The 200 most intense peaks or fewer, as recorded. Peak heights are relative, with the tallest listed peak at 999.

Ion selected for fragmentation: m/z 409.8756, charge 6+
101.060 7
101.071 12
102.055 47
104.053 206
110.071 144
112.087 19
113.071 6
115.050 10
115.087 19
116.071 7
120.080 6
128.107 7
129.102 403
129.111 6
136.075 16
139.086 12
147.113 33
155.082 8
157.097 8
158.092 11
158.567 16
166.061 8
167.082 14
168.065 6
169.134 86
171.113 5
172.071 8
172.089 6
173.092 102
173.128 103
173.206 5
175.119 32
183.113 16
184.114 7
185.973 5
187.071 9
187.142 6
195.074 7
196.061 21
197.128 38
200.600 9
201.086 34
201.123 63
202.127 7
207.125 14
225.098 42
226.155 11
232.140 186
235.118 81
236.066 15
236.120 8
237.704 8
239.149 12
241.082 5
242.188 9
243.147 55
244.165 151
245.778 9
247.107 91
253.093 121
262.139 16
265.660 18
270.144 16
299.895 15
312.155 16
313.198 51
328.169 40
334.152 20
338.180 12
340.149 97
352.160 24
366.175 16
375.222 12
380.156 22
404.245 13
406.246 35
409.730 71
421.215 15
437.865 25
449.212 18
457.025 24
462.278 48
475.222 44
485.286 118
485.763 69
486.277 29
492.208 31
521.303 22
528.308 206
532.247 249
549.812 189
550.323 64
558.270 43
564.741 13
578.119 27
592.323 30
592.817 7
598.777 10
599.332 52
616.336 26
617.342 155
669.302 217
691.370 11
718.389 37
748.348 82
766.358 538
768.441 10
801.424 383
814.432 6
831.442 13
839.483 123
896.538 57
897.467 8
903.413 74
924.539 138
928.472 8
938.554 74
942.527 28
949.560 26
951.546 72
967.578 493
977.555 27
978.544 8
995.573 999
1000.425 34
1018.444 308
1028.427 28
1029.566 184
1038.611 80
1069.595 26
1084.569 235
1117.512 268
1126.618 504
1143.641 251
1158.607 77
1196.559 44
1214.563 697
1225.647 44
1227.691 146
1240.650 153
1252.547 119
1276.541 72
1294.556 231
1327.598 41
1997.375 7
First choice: GVRPTVRGTAMNPVDHPHGGGEGR
Reliability: secure, 99%
Could also be: none found
Chemical formula: C101H164N38O32S | Theoretical neutral mass: 2453.2095 Da | Mass error: +0.2 ppm | Explained intensity: 61% | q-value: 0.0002 | Residues the ladder does not order: G1-V2, P4-T9, G20-E22
Assigned peaks:
995.573 → b10
1214.563 → y12
766.358 → y8
1126.618 → b11
967.578 → a10
129.102 → a2
1018.444 → y10
1117.512 → y11
532.247 → y6
669.302 → y7
104.053 → imm(M)
232.140 → y2
1240.650 → b12
110.071 → imm(H)
924.539 → b9
253.093 → internal DH
173.128 → internal TV-CO
173.092 → internal TA
340.149 → y10+++
169.134 → internal PV-CO
748.348 → y8-H2O
235.118 → internal HP
903.413 → y9
201.123 → internal TV
896.538 → a9
313.198 → b3
102.055 → imm(E)
1196.559 → y12-H2O
475.222 → y5
225.098 → internal DH-CO
197.128 → internal PV
1000.425 → y10-H2O
175.119 → y1
977.555 → b10-H2O
352.160 → internal VDH
112.087 → imm(R-NH3)
449.212 → internal PVDH
183.113 → internal TV-H2O
312.155 → internal PVD
207.125 → internal HP-CO
375.222 → b7-NH3++
139.086 → b2-H2O
158.092 → y1-NH3
115.050 → internal GG
598.777 → y12-H2O++
200.600 → y4-H2O++
187.071 → internal GE
236.120 → internal HP M+1
172.071 → internal GGG
978.544 → b10-NH3
155.082 → internal TA-H2O
157.097 → b2
202.127 → internal TV M+1
172.089 → y3-H2O++

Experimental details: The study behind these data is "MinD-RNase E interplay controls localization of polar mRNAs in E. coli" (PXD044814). Species sampled: Escherichia coli. Experimental condition: strain: chi1488 (minicell-producing); material: minicells (cell poles); extract: anti-GFP pull-down of MS2-GFP-bound RNA, on-bead tryptic digest. The proteins underwent trypsin digestion. What were the spectra measured on? Q Exactive Plus. Peaks come from MaxQuant's processed lists, in which most multiply charged fragments are given as 1+.